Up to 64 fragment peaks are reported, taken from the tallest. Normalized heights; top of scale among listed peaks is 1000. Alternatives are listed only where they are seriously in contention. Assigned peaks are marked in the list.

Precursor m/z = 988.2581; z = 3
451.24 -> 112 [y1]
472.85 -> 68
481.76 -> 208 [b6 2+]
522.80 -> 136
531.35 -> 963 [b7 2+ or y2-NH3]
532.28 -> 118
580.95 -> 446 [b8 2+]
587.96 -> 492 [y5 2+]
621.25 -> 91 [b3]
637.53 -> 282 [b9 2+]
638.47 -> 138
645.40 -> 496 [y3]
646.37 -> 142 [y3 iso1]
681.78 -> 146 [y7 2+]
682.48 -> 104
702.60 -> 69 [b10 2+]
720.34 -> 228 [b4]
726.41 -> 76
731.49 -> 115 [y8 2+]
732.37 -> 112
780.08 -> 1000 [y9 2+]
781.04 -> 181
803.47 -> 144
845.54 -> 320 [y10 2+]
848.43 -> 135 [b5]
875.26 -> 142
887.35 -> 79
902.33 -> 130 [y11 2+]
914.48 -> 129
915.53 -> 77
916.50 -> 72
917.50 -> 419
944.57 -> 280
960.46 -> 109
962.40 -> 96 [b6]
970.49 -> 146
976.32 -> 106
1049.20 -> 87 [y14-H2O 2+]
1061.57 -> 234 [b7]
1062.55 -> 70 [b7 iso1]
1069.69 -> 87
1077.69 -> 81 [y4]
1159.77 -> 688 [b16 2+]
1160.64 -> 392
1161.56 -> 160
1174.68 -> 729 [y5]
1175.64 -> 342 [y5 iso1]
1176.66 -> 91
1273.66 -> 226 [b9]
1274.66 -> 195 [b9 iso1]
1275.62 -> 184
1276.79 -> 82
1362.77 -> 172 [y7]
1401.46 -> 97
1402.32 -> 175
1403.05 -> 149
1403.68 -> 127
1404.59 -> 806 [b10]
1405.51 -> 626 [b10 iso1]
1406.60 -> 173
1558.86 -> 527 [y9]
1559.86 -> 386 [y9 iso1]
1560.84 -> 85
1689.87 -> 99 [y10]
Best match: [TMTpro]-SQTVQNVVLMPVSTPK[TMTpro]PPK[TMTpro]
ID confidence: 99%
Modified residues: a TMTpro tag on the N-terminus, a TMTpro tag on K16 and a TMTpro tag on K19; Chemical formula: C115[13C]21H231N27[15N]6O36S; Bonds covered: 14 of 18; Organism: Homo sapiens; Precursor neutral mass: 2961.752 Da

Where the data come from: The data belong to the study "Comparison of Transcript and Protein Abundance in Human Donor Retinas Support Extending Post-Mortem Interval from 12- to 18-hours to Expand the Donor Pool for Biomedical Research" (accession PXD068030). The biological source of the sample is Homo sapiens. Conditions of this sample: material: retina (macular punch inferior to fovea); mixed in multiplex: post-mortem interval 12 h and 18 h, 7 donors; fraction: high pH fraction 35% acetonitrile. The peptides come from proteins digested with trypsin. Instrument: Orbitrap Eclipse (fragmentation by CID). Fragment masses are of low resolution, good to about 0.5 m/z.